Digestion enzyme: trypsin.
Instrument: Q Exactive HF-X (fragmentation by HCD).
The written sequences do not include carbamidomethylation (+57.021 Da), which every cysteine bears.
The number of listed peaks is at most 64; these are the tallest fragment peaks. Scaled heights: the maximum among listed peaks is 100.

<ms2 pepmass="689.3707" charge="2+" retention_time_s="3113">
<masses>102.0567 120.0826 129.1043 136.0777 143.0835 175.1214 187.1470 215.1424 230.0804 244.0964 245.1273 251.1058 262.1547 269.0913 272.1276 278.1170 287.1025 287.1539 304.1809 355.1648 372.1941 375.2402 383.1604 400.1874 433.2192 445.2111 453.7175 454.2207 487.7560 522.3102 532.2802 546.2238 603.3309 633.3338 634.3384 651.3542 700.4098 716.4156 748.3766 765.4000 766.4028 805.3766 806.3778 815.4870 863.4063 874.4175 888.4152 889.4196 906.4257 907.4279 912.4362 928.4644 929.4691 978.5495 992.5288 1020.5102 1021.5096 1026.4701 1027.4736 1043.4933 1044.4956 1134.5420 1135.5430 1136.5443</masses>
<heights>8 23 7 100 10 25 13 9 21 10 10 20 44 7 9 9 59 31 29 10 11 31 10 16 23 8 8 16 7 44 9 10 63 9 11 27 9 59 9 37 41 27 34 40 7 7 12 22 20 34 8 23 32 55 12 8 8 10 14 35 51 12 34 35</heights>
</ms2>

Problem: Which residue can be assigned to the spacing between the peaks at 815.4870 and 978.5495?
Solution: Difference 163.0625, in line with tyrosine (Y) (residue mass 163.0633).

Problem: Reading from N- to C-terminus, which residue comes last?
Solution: R (arginine).

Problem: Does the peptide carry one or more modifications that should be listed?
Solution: No, nothing to report.

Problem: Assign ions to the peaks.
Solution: y1 at 175.1214, y2 at 262.1547, y4 at 433.2192, y6 at 603.3309, y7 at 716.4156, y8 at 815.4870, y9 at 978.5495, b2 at 230.0804, b3 at 287.1025, b4 at 400.1874, y2-NH3 at 245.1273, b3-H2O at 269.0913, b4-NH3 at 383.1604, b5-NH3 at 546.2238, a4 at 372.1941, imm Y at 136.0777

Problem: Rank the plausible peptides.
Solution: DNGLYVIGIGNSR (prob. 0.99)
Likely also present: FRPMTGDTLDYNEFISR, 3+, precursor 688.01. Ions: b2 at 304.1809, y3 at 375.2402, y4 at 522.3102, b4 at 532.2802, y5 at 651.3542, y6 at 765.4000, b7 at 805.3766, b8 at 906.4257, y7 at 928.4644, y8 at 1043.4933, b10 at 1134.5420